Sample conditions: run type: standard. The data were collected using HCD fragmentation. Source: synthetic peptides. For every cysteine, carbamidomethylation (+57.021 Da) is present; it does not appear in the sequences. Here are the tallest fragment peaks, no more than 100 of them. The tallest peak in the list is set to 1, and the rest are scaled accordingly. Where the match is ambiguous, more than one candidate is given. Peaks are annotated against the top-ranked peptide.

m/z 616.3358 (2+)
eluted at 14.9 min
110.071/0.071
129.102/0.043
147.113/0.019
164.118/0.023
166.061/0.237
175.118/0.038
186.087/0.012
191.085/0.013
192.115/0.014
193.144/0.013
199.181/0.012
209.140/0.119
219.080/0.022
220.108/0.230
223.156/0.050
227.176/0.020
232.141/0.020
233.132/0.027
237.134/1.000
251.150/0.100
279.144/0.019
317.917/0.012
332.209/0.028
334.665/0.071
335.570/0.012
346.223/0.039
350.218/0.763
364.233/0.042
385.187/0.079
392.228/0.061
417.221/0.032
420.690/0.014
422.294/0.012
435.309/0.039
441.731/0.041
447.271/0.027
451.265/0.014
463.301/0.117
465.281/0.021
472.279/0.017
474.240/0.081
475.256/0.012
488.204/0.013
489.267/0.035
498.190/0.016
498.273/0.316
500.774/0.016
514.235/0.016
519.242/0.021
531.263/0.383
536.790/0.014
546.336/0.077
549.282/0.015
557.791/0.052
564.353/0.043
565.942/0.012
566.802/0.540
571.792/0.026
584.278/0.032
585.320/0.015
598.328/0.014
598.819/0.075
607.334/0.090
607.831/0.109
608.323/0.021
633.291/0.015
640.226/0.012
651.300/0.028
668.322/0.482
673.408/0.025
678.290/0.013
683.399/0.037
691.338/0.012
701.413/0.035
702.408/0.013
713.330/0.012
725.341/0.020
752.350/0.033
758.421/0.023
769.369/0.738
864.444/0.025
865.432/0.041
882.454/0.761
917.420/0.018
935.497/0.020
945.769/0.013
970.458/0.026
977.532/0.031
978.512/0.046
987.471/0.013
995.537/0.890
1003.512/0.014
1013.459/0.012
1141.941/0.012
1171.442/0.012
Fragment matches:
y1 +R: 175.12
y2 +G: 232.14
y4 +GQ: 417.22
y5 +G: 474.24
y6 +G: 531.26
y7 +H: 668.32
y7++: 334.67
y8 +T: 769.37
y8++: 385.19
y9 +L: 882.45
y9++: 441.73
y10 +L: 995.54
y10++: 498.27
y11++ +H: 566.80
b2 +VH: 237.13
b3 +L: 350.22
b4 +L: 463.30
b5 +T: 564.35
b6 +H: 701.41
b10++: 500.77
y6-NH3: 514.24
y7-NH3: 651.30
y8-NH3: 752.35
y9-H2O: 864.44
y9-NH3: 865.43
y10-H2O: 977.53
y10-NH3: 978.51
y10-H2O++: 489.27
b3-H2O: 332.21
b5-H2O: 546.34
b6-H2O: 683.40
a2: 209.14
a4: 435.31
prec-H2O++: 607.33
int(GQ): 186.09
int(LL-CO): 199.18
int(HL-CO): 223.16
int(LL): 227.18
int(HL): 251.15
int(HLL): 364.23
int(HLLT): 465.28
imm. H: 110.07
prec-H2O++ isotope: 607.83
Plausible peptides:
1. VHLLTHGGGQGR - 99%
Molecular formula: C52H86N20O15
Calculated monoisotopic mass: 1230.6582 Da
Precursor error: -0.9 ppm
Explained intensity: 83%
Bond coverage: 10 of 11
Neutral mass: 1230.657 Da
Order not fixed by the main ion series: G9-Q10